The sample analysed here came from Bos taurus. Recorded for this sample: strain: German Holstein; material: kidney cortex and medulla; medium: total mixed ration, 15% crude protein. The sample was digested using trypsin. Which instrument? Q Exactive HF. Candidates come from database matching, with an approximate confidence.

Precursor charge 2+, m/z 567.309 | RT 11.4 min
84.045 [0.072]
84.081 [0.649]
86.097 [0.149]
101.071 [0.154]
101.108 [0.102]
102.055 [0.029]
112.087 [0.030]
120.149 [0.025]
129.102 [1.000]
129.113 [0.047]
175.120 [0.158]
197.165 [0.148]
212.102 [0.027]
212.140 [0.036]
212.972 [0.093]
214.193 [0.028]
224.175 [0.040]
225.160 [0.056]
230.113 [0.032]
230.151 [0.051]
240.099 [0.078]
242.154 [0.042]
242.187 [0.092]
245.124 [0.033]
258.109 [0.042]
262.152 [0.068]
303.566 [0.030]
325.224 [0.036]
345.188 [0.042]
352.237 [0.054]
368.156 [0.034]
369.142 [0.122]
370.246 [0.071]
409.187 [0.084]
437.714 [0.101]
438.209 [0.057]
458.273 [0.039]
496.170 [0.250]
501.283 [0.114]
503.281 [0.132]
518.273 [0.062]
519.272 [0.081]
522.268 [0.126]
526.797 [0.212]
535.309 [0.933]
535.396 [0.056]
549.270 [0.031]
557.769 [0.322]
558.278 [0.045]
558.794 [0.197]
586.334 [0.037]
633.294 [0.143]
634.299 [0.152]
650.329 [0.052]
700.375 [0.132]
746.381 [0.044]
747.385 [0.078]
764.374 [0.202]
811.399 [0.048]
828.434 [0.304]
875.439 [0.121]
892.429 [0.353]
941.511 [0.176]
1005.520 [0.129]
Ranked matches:
- KIQNQLM[+15.9949]SR, 99%
Mods: oxidation on M7 | Theoretical neutral mass: 1132.6023 Da | Intensity explained: 54% | Backbone bonds with an ion: 8 of 8 | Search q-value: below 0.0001 | Protein match: Aminopeptidase N (ANPEP, P79098) | Location: 640-648 | Species: Bos taurus | Residues whose order the peaks leave open: none
Fragment assignments: {"imm Q-NH3": 84.045, "imm K-NH3": 84.081, "imm L/I": 86.097, "imm Q": 101.071, "a1+": 101.108, "imm R-NH3": 112.087, "imm R": 129.113, "y1+": 175.120, "a2+": 214.193, "b2-H2O+": 224.175, "b2-NH3+": 225.160, "b2+": 242.187, "y2-NH3+": 245.124, "y2+": 262.152, "y3-CH4SO+": 345.188, "b3-H2O+": 352.237, "b3+": 370.246, "y3+": 409.187, "y7-H2O++": 437.714, "y7-NH3++": 438.209, "y4-CH4SO+": 458.273, "y4+": 522.268, "precursor-CH4SO++": 535.309, "precursor-NH3++": 558.794, "y5-CH4SO+": 586.334, "y5+": 650.329, "y6-CH4SO+": 700.375, "y6+": 764.374, "y7-CH4SO+": 828.434, "y7+": 892.429, "y8+": 1005.520}